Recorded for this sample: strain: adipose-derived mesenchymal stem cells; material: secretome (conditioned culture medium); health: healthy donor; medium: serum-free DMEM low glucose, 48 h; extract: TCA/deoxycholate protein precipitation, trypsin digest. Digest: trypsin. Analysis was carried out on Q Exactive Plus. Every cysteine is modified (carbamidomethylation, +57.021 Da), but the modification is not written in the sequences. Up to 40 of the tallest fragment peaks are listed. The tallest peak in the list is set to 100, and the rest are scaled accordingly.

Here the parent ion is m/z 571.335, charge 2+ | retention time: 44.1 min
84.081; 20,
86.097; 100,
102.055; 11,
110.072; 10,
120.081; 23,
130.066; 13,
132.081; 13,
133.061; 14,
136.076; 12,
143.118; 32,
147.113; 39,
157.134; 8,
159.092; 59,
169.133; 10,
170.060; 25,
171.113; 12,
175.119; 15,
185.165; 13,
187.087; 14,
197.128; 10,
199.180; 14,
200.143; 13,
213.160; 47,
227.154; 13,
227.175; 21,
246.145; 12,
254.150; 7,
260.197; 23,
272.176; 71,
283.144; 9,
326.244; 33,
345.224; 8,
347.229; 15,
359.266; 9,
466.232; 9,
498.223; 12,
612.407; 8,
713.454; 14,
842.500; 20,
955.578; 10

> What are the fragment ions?
K-NH3 immonium = 84.08, L/I immonium = 86.10, E immonium = 102.06, y1 = 147.11, W immonium = 159.09, internal PV-CO = 169.13, internal VL-CO = 185.17, internal PV = 197.13, internal VL = 213.16, internal GPV = 254.15, y2 = 260.20, a2 = 272.18, y3 = 359.27, y6 = 612.41, y7 = 713.45, y8 = 842.50, y9 = 955.58

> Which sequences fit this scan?
* WIETGPVVLK (99%)

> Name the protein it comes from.
Inactive tyrosine-protein kinase 7 (PTK7, A0A8C0QD72), residues 123 to 132.

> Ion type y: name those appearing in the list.
y1, y2, y3, y6, y7, y8 and y9.

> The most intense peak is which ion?
The peak at m/z 86.097 belongs to L/I immonium, i.e. the immonium ion of leucine or isoleucine.

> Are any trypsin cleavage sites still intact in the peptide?
No.